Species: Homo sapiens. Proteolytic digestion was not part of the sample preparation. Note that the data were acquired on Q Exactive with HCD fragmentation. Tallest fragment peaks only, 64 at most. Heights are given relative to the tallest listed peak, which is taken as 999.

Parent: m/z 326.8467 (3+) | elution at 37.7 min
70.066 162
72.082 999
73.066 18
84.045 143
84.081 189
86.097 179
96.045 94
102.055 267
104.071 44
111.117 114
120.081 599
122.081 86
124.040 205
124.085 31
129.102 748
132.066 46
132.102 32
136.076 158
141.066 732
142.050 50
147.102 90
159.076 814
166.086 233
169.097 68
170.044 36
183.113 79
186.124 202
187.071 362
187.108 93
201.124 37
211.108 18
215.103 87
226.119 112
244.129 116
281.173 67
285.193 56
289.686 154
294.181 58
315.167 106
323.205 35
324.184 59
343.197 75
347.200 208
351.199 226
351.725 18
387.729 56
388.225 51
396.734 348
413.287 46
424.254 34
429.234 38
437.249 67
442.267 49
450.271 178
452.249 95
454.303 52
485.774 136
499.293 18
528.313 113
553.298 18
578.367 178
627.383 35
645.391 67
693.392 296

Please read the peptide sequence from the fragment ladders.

The precursor's neutral mass is 977.518 Da, given m/z 326.8467 and charge 3+.

Beginning at water plus a proton (19.018), read the y ions from the C-terminus:
y1 166.086: +147.068 = F
y2 294.181: +128.095 = K
y3 351.199: +57.018 = G
y4 450.271: +99.072 = V
y5 578.367: +128.096 = K
y6 693.392: +115.025 = D
Whole peptide (MH+) minus the last y ion: 285.13 = perhaps E + R, or V + W (order unknown)

Result: [285.13]DKVGKF, incomplete where a mass is shown.

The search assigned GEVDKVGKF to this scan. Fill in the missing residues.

The gap of 285.13 is GEV, calculated 285.132.
The whole peptide comes to 977.518 Da, against 977.518 measured.

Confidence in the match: very strong, 99%
Peaks accounted for: 72.082 (imm. V), 84.045 (imm. E-H2O), 84.081 (imm. K-NH3), 102.055 (imm. E), 120.081 (imm. F), 159.076 (a2), 166.086 (y1), 186.124 (int GK), 187.071 (b2), 187.108 (int VD-CO), 215.103 (int VD), 244.129 (int DK), 281.173 (y5-NH3(2+)), 285.193 (int KVG), 289.686 (y5(2+)), 294.181 (y2), 343.197 (int VDK), 347.200 (y6(2+)), 351.199 (y3), 387.729 (y7-H2O(2+)), 388.225 (y7-NH3(2+)), 396.734 (y7(2+)), 413.287 (int KVGK), 442.267 (int VDKV), 450.271 (y4), 452.249 (y8-H2O(2+)), 578.367 (y5), 693.392 (y6)